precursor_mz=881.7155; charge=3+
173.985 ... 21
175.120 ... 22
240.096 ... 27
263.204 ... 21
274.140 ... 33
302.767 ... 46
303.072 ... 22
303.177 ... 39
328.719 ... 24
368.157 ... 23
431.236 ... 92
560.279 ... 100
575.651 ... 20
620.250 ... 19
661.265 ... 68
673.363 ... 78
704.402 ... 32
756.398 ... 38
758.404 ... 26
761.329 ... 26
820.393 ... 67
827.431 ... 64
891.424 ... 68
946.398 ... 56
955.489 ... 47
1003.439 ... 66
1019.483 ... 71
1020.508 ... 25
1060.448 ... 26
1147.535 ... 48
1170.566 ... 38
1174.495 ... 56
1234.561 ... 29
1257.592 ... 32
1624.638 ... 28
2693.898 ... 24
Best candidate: QQQQQHGGAGGNMSSQQAM(+15.99)LEQQR
Chance of being right: 90%
Alternative assignments: -
Mass error: -16.2 ppm
Intensity explained: 69%
Bond coverage: 10 of 23
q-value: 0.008
Protein match: ARID domain-containing protein (CHLRE_12g508050v5, A0A2K3D2T6)
Taxon: Chlamydomonas reinhardtii
Order not shown by the fragments: Q1-S14
Fragment ions: y4 at 560.279, y3 at 431.236, y5 at 673.363, y8 at 1019.483, y7 at 891.424, y6 at 820.393, b10-NH3 at 1003.439, y7-CH4SO at 827.431, b9-NH3 at 946.398, b12-NH3 at 1174.495, y9 at 1147.535, y8-CH4SO at 955.489, y2 at 303.177, y6-CH4SO at 756.398, y10 at 1234.561, b2-NH3 at 240.096, b6-NH3 at 761.329, b11-NH3 at 1060.448, b3-NH3 at 368.157, y1 at 175.120

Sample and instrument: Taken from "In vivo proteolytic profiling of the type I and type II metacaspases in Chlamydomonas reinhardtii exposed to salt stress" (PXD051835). Sample organism: Chlamydomonas reinhardtii. The study maps in vivo protease substrates of the two metacaspases (type I and type II) of the green alga Chlamydomonas reinhardtii under standard conditions and salt stress. Wild type and each metacaspase mutant were differentially labelled at protein N-termini, mixed 1:1, and N-terminal peptides enriched, giving four mixed samples (two mutants by two conditions). Sample details: material: cells; extract: N-terminal peptides enriched by strong cation exchange; mix: wild type (light label) and metacaspase mutant (heavy label). Cleavage enzyme: trypsin. Instrument used: Q Exactive HF. Fragmentation used: HCD.